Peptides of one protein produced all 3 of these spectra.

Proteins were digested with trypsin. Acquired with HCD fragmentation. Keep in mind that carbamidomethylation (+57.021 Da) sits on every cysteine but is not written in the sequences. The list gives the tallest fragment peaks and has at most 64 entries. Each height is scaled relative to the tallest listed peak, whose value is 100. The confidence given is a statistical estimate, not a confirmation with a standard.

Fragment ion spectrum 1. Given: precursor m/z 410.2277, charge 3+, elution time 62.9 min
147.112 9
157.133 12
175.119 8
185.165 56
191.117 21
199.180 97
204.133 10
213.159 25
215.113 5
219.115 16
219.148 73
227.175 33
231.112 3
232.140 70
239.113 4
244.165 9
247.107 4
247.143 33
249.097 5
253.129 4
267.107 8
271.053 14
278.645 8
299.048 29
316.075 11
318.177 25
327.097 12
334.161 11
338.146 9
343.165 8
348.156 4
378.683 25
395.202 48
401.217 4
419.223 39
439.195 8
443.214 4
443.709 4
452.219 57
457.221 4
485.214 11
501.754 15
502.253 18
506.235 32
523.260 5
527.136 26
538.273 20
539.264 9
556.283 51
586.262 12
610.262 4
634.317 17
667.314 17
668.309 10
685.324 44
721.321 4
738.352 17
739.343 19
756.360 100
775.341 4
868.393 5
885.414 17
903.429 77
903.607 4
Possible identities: {"ILVFAEHTNGK": "99%"}
Peak assignments: 147.112: y1, 204.133: y2, 318.177: y3, 419.223: y4, 556.283: y5, 278.645: y5(2+), 685.324: y6, 343.165: y6(2+), 756.360: y7, 378.683: y7(2+), 903.429: y8, 452.219: y8(2+), 501.754: y9(2+), 227.175: b2, 401.217: y4-H2O, 538.273: y5-H2O, 667.314: y6-H2O, 334.161: y6-H2O(2+), 738.352: y7-H2O, 739.343: y7-NH3, 885.414: y8-H2O, 443.214: y8-H2O(2+), 443.709: y8-NH3(2+), 199.180: a2, 185.165: int(LV-CO), 213.159: int(LV), 219.148: int(VF-CO), 239.113: int(HT), 247.143: int(VF), 249.097: int(EH-H2O), 267.107: int(EH), 338.146: int(AEH), 348.156: int(FAE), 439.195: int(AEHT), 485.214: int(FAEH), 502.253: y9(2+) isotope

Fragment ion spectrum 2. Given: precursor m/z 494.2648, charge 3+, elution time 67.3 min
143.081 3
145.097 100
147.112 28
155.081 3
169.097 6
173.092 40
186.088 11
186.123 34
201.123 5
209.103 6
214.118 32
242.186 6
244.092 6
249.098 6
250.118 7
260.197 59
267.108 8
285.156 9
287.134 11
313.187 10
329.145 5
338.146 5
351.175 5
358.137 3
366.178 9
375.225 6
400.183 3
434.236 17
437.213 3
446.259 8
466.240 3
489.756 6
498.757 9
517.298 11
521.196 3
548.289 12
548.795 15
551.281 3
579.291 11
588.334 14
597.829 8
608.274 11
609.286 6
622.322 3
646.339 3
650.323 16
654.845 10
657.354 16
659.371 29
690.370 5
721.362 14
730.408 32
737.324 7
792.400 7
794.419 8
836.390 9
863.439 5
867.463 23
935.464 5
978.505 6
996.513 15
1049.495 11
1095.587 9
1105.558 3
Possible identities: {"TANVVEHAAAAADLK": "99%"}
Peak assignments: 147.112: y1, 260.197: y2, 375.225: y3, 446.259: y4, 517.298: y5, 588.334: y6, 659.371: y7, 730.408: y8, 867.463: y9, 434.236: y9(2+), 996.513: y10, 498.757: y10(2+), 1095.587: y11, 548.289: y11(2+), 597.829: y12(2+), 654.845: y13(2+), 690.370: y14(2+), 173.092: b2, 287.134: b3, 242.186: y2-H2O, 978.505: y10-H2O, 489.756: y10-H2O(2+), 646.339: y13-NH3(2+), 155.081: b2-H2O, 145.097: a2, 143.081: int(AA), 186.088: int(AN), 186.123: int(NV-CO), 209.103: int(HA), 214.118: int(NV), 249.098: int(EH-H2O), 267.108: int(EH), 285.156: int(ANV), 313.187: int(NVV), 329.145: int(AAAD), 338.146: int(EHA), 351.175: int(HAAA), 366.178: int(VEH), 437.213: int(VEHA), 548.795: y11(2+) isotope
Probably co-isolated: DQNYPGAIAIHHPNVAEK/4 at m/z 494.25, with 244.092: b2, 358.137: b3, 521.196: b4, 657.354: y6, 794.419: y7

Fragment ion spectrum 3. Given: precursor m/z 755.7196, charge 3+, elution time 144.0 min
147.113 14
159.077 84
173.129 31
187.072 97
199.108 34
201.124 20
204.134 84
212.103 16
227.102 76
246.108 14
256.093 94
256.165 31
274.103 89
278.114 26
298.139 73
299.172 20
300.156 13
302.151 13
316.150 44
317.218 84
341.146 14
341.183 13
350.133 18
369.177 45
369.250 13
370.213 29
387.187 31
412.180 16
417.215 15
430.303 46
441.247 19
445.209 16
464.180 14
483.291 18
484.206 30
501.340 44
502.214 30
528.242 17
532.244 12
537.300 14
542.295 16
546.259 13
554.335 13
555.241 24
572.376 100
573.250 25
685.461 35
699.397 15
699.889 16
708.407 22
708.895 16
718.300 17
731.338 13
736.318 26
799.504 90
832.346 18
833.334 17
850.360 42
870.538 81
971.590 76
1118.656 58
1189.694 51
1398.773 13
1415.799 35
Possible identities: {"DASLDAYNPEAFTANIAAIIGK": "99%"}
Peak assignments: 147.113: y1, 204.134: y2, 317.218: y3, 430.303: y4, 501.340: y5, 572.376: y6, 685.461: y7, 799.504: y8, 870.538: y9, 971.590: y10, 1118.656: y11, 1189.694: y12, 1415.799: y14, 187.072: b2, 274.103: b3, 387.187: b4, 502.214: b5, 573.250: b6, 736.318: b7, 850.360: b8, 1398.773: y14-NH3, 699.397: y14-H2O(2+), 699.889: y14-NH3(2+), 256.093: b3-H2O, 369.177: b4-H2O, 484.206: b5-H2O, 555.241: b6-H2O, 718.300: b7-H2O, 832.346: b8-H2O, 833.334: b8-NH3, 159.077: a2, 246.108: a3, 173.129: int(SL-CO), 199.108: int(PE-CO), 201.124: int(SL), 212.103: int(NP), 227.102: int(PE), 256.165: int(IAA), 278.114: int(YN), 298.139: int(PEA), 299.172: int(ANI), 300.156: int(LDA), 316.150: int(SLD), 341.146: int(NPE), 350.133: int(DAY), 369.250: int(IAAI), 412.180: int(NPEA), 445.209: int(PEAF), 464.180: int(DAYN), 546.259: int(PEAFT)

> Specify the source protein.
Electron transfer flavoprotein subunit alpha (B9G79_00055, A0A1Z3N3L6, Bdellovibrio bacteriovorus).

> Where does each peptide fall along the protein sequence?
ILVFAEHTNGK (4-14), DASLDAYNPEAFTANIAAIIGK (62-83), TANVVEHAAAAADLK (168-182).

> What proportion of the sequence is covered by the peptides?
The peptides cover 48 of the 322 residues, i.e. 15%.